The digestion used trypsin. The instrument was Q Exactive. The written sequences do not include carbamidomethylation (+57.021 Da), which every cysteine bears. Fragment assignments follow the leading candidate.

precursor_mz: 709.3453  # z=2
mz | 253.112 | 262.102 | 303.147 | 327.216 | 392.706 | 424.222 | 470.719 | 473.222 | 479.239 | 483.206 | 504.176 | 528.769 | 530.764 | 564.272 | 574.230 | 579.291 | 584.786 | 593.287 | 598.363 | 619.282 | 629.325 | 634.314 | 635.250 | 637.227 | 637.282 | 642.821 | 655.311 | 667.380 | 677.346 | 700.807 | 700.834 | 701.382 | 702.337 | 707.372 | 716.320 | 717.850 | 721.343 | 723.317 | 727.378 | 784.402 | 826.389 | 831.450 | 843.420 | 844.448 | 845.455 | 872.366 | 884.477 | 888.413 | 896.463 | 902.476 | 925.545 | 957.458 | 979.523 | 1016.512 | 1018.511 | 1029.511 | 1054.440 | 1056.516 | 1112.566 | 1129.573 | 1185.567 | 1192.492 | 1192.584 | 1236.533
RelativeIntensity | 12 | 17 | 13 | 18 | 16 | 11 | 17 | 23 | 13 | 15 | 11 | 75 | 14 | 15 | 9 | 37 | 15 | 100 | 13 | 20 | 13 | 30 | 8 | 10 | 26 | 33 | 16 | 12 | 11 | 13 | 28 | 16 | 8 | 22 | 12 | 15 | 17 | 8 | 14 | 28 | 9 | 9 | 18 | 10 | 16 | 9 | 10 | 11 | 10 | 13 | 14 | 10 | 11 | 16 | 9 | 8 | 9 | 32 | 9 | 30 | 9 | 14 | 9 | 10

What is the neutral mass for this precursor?
The calculation (m/z − 1.00728) × 2 returns 1416.676 Da.

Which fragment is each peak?
470.719 is b8-NH3^2, 479.239 is b8^2, 528.769 is b9^2, 574.230 is b5, 584.786 is b10-NH3^2, 593.287 is b10^2, 629.325 is y11^2, 634.314 is b11-NH3^2, 642.821 is b11^2, 700.834 is p-NH3^2, 826.389 is b7-NH3, 843.420 is b7, 844.448 is y7, 957.458 is b8, 1016.512 is y9, 1056.516 is b9, 1112.566 is y10-NH3, 1129.573 is y10, 1185.567 is b10

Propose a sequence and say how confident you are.
CQLGDRLNVEVD
Probability: 0.99